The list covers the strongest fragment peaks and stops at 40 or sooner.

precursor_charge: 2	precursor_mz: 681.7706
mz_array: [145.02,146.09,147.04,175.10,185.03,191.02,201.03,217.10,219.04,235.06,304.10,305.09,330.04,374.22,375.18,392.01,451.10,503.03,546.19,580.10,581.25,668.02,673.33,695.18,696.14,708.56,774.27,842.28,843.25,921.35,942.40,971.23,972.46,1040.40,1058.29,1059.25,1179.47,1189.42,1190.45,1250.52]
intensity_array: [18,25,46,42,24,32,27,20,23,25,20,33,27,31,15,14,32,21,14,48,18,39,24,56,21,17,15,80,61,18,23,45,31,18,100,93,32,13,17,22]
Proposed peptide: [Acetyl]-MMSEFDEFER (99%)
Modifications: acetylation on the N-terminus
Elemental formula: C58H83N13O21S2
Intensity explained: 47%
Cleavages seen: 9 of 9
Precursor neutral mass: 1361.527 Da
Residues the ladder does not order: none
Peak identities: 175.10 (y_1); 304.10 (y_2); 305.09 (b_2); 392.01 (b_3); 451.10 (y_3); 503.03 (b_4-18); 580.10 (y_4); 581.25 (y_4 iso1); 668.02 (b_5); 695.18 (y_5); 696.14 (y_5 iso1); 842.28 (y_6); 971.23 (y_7); 1040.40 (y_8-18); 1058.29 (y_8); 1189.42 (y_9)

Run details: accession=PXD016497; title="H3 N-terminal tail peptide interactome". The sample was prepared from Xenopus laevis. Sample conditions: material: egg extract; extract: biotinylated H3.3 N-terminal tail peptide pull-down, streptavidin beads. Digestion: trypsin. Mass spectrometer: Orbitrap Fusion. Fragmentation method: HCD. Fragments were measured at unit resolution, so match them within 0.5 m/z.